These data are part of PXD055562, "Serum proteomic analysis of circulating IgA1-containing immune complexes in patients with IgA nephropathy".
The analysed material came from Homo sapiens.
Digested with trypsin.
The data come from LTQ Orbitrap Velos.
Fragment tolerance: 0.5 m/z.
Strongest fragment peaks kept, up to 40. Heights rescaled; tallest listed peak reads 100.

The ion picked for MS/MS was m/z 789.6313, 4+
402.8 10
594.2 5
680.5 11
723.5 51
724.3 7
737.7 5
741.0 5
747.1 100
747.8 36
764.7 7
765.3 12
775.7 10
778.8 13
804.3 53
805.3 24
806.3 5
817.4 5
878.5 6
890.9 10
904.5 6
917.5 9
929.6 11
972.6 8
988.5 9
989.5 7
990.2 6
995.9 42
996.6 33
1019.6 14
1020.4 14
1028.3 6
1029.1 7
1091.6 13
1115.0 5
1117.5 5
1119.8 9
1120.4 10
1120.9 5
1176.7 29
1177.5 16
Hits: {"VAAEDWKKGETFSC[+45.9877]M[+15.9949]VGHEALPLAFTQK": "fairly high"}
Precursor neutral mass: 3154.496 Da
Labelled peaks: y7^2 = 402.8, y5 = 594.2, b18^3 = 680.5, b19^3 = 723.5, b20^3 = 747.1, y7 = 804.3, y7 M+1 = 805.3, b24^3 = 878.5, y23^3 = 890.9, y8 = 917.5, y9 = 988.5, y26^3 = 995.9, b18^2 = 1020.4, y10 = 1117.5, b20^2 = 1120.4, b21^2 = 1176.7